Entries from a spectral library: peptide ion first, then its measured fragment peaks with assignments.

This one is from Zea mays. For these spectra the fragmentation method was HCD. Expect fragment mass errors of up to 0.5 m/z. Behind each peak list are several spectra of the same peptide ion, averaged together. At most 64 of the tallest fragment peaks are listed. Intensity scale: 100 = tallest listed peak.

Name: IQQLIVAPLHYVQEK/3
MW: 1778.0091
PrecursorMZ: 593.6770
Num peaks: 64
129.44 19
130.18 9 y1-NH3
132.13 23
147.16 11 y1
159.12 16
183.18 9
185.19 20
196.19 11
197.17 12
199.22 18
208.14 11
213.20 14
214.20 30 a2
224.18 13 b2-H2O
225.15 28 b2-NH3
227.25 13
240.13 15
242.18 67 b2
257.25 10
258.19 10 y2-H2O
284.22 10
301.21 13
326.30 11
337.24 9
338.23 15
353.22 24 b3-NH3
355.33 28
370.33 25 b3
386.29 9 y3-H2O
387.26 10 y3-NH3
402.33 23 y6++
404.35 8 y3
437.34 12
466.29 13
483.36 12 b4
503.38 21 y4
507.46 77 y8++
514.43 9
542.94 53 y9++
550.21 25
558.24 15
576.26 14
610.44 13
649.03 24 y11++
666.44 30 y5
672.49 9
673.52 9
681.50 12
705.62 12 y12++
738.53 9
760.78 25
803.49 40 y6
804.51 12 y6 isotope
824.90 10
854.54 11
867.58 12
916.56 13 y7
1013.63 100 y8
1014.63 26 y8 isotope
1084.66 53 y9
1085.69 18 y9 isotope
1183.72 43 y10
1184.78 13 y10 isotope
1296.81 18 y11
Match probability: 0.99